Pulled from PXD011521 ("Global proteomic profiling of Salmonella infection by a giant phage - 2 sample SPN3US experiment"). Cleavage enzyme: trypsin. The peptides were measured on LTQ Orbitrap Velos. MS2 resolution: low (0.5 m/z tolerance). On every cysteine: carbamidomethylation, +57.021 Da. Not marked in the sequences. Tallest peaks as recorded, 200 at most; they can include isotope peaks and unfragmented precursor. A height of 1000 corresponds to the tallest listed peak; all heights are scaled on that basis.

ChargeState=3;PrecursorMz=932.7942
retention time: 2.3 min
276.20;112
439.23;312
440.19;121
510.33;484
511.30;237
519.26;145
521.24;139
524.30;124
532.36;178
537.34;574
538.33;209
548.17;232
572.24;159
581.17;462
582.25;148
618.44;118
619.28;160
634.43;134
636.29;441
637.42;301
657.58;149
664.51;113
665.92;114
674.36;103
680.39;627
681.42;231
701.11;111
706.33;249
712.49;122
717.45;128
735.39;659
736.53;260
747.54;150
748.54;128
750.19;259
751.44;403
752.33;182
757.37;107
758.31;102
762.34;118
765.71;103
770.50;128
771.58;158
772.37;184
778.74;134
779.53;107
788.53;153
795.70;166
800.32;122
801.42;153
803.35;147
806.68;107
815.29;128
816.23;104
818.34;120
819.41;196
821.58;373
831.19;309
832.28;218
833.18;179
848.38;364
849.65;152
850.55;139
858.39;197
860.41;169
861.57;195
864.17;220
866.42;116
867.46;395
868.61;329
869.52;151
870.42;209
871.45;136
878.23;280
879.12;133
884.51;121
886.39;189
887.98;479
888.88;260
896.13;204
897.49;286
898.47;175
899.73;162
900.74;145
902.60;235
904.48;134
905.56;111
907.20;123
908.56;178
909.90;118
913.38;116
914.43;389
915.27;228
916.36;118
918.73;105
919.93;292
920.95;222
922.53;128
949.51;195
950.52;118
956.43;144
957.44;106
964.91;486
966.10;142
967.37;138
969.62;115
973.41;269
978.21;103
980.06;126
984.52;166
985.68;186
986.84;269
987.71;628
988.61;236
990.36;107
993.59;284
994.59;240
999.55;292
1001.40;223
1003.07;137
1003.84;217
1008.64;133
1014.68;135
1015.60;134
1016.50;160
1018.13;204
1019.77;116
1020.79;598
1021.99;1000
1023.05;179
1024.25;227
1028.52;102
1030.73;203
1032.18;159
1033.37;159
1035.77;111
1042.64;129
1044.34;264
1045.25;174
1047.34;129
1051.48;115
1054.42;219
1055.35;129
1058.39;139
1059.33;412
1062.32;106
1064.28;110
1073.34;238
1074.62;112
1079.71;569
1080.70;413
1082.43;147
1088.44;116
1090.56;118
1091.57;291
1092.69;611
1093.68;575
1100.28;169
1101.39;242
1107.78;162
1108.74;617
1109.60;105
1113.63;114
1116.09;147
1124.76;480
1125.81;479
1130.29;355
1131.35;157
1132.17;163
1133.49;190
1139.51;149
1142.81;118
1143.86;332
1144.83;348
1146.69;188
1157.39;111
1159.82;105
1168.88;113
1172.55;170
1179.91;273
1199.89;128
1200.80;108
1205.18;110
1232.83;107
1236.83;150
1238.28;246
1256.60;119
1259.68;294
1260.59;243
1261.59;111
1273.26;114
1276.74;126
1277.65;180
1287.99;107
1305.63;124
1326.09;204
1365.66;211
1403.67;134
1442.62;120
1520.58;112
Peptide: DCAGQP[Oxidation]QIIFIATGSEVELAVAAYEK
Confidence: uncertain, 55%
Measured neutral mass: 2795.361 Da
Interpreted peaks:
y2	276.20
y3	439.23
y3 isotope	440.19
y4	510.33
y5	581.17
y5 isotope	582.25
y6	680.39
y6 isotope	681.42
y7	751.44
y7 isotope	752.33
b15++	788.53
b8	886.39
y17++	899.73
b17++	902.60
y9	993.59
b9	999.55
b20++	1059.33
y10-H2O	1074.62
y10	1092.69
b21++	1108.74
b22++	1143.86
b11	1259.68
b11 isotope	1260.59
y13	1365.66